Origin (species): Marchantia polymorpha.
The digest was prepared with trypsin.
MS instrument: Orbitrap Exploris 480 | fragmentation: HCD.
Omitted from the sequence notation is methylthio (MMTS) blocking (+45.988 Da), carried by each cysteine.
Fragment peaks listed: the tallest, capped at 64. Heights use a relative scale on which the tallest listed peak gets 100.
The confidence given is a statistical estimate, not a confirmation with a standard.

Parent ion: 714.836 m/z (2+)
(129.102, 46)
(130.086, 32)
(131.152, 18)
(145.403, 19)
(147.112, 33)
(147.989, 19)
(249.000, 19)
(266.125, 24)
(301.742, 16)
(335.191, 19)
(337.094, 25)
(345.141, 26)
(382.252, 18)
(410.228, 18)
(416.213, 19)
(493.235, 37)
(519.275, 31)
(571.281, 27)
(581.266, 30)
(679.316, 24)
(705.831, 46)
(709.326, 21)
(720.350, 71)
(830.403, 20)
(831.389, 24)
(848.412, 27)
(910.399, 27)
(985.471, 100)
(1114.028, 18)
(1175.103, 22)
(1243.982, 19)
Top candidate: ASEGVHQGGSPSSTK [high, 99%]
Modified residues: none
Theoretical neutral mass: 1427.6641 Da
Explained intensity: 74%
Backbone bonds with an ion: 9 of 14
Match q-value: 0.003
Protein: Ubiquitin-like domain-containing protein (AXG93_285s1340, A0A176VS16)
Protein's organism: Marchantia polymorpha
Observed mass: 1427.657 Da
Stretches of unproven order: S2-E3, G8-S10, P11-S12, S13-T14
Assigned peaks:
129.102  y(1)-H2O
130.086  y(1)-NH3
147.112  y(1)
266.125  int. HQ
335.191  y(3)
345.141  b(4)
493.235  y(10)++
519.275  y(5)
571.281  y(12)++
581.266  b(6)
679.316  y(14)++
705.831  precursor-H2O++
709.326  b(7)
720.350  y(8)
830.403  y(9)-H2O
831.389  y(9)-NH3
848.412  y(9)
910.399  b(10)
985.471  y(10)